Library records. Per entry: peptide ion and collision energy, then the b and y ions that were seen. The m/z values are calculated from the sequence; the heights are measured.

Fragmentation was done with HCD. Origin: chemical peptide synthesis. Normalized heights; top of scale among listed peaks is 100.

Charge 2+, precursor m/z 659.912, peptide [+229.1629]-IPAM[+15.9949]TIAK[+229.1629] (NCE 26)
<peaks>
[343.254,100] = b(1)
[976.570,73] = y(7)
[488.789,27] = y(7)²⁺
[447.313,8] = y(2)
[376.276,6] = y(1)
[560.397,4] = y(3)
[661.445,3] = y(4)
[658.380,2] = b(4)
[808.480,2] = y(5)
[872.511,2] = b(6)
[943.548,2] = b(7)
</peaks>

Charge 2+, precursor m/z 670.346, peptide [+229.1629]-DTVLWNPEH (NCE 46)
<peaks>
[156.077,100] = y(1)
[545.313,61] = b(3)
[658.397,46] = b(4)
[446.245,45] = b(2)
[345.197,23] = b(1)
[382.172,7] = y(3)
[285.119,5] = y(2)
[844.477,5] = b(5)
[958.520,4] = b(6)
</peaks>

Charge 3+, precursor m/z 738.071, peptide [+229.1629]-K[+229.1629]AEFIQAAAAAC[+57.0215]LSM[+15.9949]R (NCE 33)
<peaks>
[588.363,100] = b(6)²⁺
[623.882,66] = b(7)²⁺
[467.792,59] = b(4)²⁺
[524.334,53] = b(5)²⁺
[659.400,48] = b(8)²⁺
[394.258,43] = b(3)²⁺
[694.919,33] = b(9)²⁺
[730.437,17] = b(10)²⁺
[175.119,7] = y(1)
[765.956,7] = b(11)²⁺
[753.338,6] = y(6)
[824.375,6] = y(7)
[895.412,5] = y(8)
[934.576,5] = b(4)
[966.450,5] = y(9)
[1037.487,5] = y(10)
[329.736,4] = b(2)²⁺
[682.301,4] = y(5)
[1047.660,4] = b(5)
[294.218,3] = b(1)²⁺
[409.186,3] = y(3)
[522.270,3] = y(4)
[787.508,3] = b(3)
[1165.545,3] = y(11)
[587.428,2] = b(1)
[845.971,2] = b(12)²⁺
[341.654,1] = y(5)²⁺
[1175.719,1] = b(6)
</peaks>

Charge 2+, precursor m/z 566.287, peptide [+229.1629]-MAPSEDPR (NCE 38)
<peaks>
[272.172,100] = y(2)
[860.402,36] = b(6)
[432.248,18] = b(2)
[175.119,11] = y(1)
[361.211,11] = b(1)
[745.375,3] = b(5)
[616.333,1] = b(4)
</peaks>

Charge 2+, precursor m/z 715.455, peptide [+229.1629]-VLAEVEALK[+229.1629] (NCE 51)
<peaks>
[329.239,100] = b(1)
[442.323,59] = b(2)
[642.402,49] = b(4)
[513.360,42] = b(3)
[376.276,31] = y(1)
[489.360,11] = y(2)
[560.397,9] = y(3)
[741.471,9] = b(5)
[870.513,8] = b(6)
[689.440,4] = y(4)
[788.508,1] = y(5)
</peaks>

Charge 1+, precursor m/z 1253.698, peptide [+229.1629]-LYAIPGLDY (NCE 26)
<peaks>
[690.439,100] = b(4)
[577.355,42] = b(3)
[564.266,14] = y(5)
[506.318,9] = b(2)
[343.254,6] = b(1)
[677.350,2] = y(6)
[844.513,2] = b(6)
[957.597,2] = b(7)
[1072.624,2] = b(8)
</peaks>

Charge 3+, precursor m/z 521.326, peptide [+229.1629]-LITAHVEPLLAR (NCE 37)
<peaks>
[628.423,100] = b(4)
[569.377,82] = y(5)
[383.245,56] = b(5)²⁺
[698.420,41] = y(6)
[797.488,36] = y(7)
[557.386,29] = b(3)
[175.119,14] = y(1)
[497.300,12] = b(7)²⁺
[456.338,10] = b(2)
[765.482,10] = b(5)
[343.254,8] = b(1)
[432.779,8] = b(6)²⁺
[285.192,5] = y(5)²⁺
[467.777,5] = y(8)²⁺
[359.240,4] = y(3)
[472.324,4] = y(4)
[545.827,4] = b(8)²⁺
[934.547,4] = y(8)
[246.156,3] = y(2)
[602.369,2] = b(9)²⁺
[1005.584,2] = y(9)
[864.550,1] = b(6)
[993.593,1] = b(7)
[1106.632,1] = y(10)
</peaks>

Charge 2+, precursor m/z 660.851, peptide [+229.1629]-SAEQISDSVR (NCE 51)
<peaks>
[175.119,100] = y(1)
[517.282,82] = b(3)
[361.219,59] = y(3)
[645.341,53] = b(4)
[388.239,44] = b(2)
[317.202,42] = b(1)
[274.187,11] = y(2)
[476.246,4] = y(4)
[563.278,4] = y(5)
[758.425,4] = b(5)
[960.484,3] = b(7)
[676.362,2] = y(6)
[804.421,2] = y(7)
[845.457,1] = b(6)
</peaks>